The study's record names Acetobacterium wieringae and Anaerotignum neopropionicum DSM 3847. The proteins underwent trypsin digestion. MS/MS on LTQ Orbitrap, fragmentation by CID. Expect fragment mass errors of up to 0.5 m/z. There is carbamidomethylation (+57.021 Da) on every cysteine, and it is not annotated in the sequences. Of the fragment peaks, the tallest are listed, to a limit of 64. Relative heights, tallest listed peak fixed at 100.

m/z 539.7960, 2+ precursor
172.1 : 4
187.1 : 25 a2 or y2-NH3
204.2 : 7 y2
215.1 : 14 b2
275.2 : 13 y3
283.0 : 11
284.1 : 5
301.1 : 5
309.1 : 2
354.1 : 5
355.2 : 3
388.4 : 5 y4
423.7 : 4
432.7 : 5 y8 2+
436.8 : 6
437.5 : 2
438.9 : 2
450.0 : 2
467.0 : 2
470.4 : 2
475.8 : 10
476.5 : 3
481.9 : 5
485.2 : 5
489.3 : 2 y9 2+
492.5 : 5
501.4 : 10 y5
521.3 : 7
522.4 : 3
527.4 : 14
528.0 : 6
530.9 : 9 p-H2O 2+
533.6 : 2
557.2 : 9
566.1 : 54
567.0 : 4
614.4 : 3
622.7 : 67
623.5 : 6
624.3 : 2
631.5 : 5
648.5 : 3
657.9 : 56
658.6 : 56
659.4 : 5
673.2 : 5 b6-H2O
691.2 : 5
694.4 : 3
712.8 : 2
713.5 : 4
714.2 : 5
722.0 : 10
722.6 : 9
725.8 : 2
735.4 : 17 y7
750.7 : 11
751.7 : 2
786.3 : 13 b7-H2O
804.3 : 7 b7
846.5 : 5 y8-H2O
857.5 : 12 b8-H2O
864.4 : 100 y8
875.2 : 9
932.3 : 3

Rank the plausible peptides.
TIESM(ox)LLAGK
Probability: 99%